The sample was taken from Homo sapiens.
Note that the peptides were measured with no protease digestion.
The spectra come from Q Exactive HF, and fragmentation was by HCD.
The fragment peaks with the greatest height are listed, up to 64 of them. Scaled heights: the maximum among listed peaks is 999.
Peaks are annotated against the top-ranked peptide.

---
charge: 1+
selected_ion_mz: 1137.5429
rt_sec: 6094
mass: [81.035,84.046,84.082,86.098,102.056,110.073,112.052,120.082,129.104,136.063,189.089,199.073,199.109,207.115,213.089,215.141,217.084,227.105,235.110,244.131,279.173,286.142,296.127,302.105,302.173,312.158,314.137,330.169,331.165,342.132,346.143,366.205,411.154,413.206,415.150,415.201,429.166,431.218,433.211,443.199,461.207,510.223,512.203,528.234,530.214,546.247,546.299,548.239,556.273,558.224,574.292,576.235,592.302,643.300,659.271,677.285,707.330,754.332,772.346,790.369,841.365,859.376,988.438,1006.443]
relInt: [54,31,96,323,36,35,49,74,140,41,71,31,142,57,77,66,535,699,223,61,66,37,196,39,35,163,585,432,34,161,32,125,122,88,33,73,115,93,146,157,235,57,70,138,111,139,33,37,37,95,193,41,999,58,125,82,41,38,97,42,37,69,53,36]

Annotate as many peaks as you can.
279.173 [y2 +FL], 366.205 [y3 +S], 592.302 [y5 +PE], 707.330 [y6 +D], 217.084 [b2 +SE], 330.169 [b3 +I], 431.218 [b4 +T], 546.247 [b5 +D], 643.300 [b6 +P], 772.346 [b7 +E], 859.376 [b8 +S], 1006.443 [b9 +F], 574.292 [y5-H2O], 790.369 [y7-H2O], 528.234 [b5-H2O], 754.332 [b7-H2O], 841.365 [b8-H2O], 988.438 [b9-H2O], 189.089 [a2], 302.173 [a3], 199.109 [int(PE-CO)], 207.115 [int(SF-CO)], 213.089 [int(DP)], 215.141 [int(IT)], 227.105 [int(PE)], 235.110 [int(SF)], 296.127 [int(TDP-H2O)], 314.137 [int(TDP)], 342.132 [int(DPE)], 429.166 [int(DPES)], 461.207 [int(PESF)], 84.046 [Imm-E-H2O], 86.098 [Imm-L/I], 102.056 [Imm-E], 120.082 [Imm-F]

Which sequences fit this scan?
SEITDPESFL [very strong]

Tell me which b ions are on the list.
b2, b3, b4, b5, b6, b7, b8 and b9.

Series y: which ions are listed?
y2, y3, y5 and y6.